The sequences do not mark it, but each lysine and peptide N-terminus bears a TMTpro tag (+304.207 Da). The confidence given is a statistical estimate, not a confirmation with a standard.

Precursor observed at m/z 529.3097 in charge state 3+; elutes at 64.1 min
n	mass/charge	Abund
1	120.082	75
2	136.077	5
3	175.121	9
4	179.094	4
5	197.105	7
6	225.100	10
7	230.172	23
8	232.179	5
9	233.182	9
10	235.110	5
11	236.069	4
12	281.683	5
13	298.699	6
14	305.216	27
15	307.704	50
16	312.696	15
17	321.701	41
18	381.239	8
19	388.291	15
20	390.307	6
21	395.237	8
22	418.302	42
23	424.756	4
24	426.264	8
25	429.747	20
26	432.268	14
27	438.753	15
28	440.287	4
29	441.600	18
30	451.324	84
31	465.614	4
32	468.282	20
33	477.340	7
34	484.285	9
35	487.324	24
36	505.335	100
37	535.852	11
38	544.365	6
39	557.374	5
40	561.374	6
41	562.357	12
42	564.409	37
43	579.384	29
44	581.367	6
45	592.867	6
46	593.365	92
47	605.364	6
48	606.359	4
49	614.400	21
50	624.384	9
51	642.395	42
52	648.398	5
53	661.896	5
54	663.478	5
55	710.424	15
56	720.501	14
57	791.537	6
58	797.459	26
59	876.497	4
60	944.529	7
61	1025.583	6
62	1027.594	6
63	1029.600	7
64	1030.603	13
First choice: LSHFSMQK (firm)
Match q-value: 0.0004
Source protein: Leucine-rich repeat-containing protein 49 (Lrrc49, Q91YK0)
Location: 519-526
Taxon: Mus musculus
Neutral mass: 1584.907 Da
Residues whose order the peaks leave open: none
Peak identities: 120.082 (immonium F); 197.105 (int. SH-28); 225.100 (int. SH); 235.110 (int. FS); 281.683 (y(2)-17(2+)); 305.216 (whole tag); 312.696 (b(3)-18(2+)); 321.701 (b(3)(2+)); 390.307 (a(1)); 395.237 (b(4)(2+)); 418.302 (b(1)); 429.747 (b(5)-18(2+)); 438.753 (b(5)(2+)); 451.324 (y(1)); 477.340 (a(2)); 487.324 (b(2)-18); 505.335 (b(2)); 561.374 (y(2)-18); 562.357 (y(2)-17); 579.384 (y(2)); 614.400 (a(3)); 624.384 (b(3)-18); 642.395 (b(3)); 710.424 (y(3)); 797.459 (y(4)); 876.497 (b(5)); 944.529 (y(5))

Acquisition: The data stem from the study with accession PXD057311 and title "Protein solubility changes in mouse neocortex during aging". Sample origin: Mus musculus. Digestion was done with trypsin. Measured on Orbitrap Exploris 480 (HCD).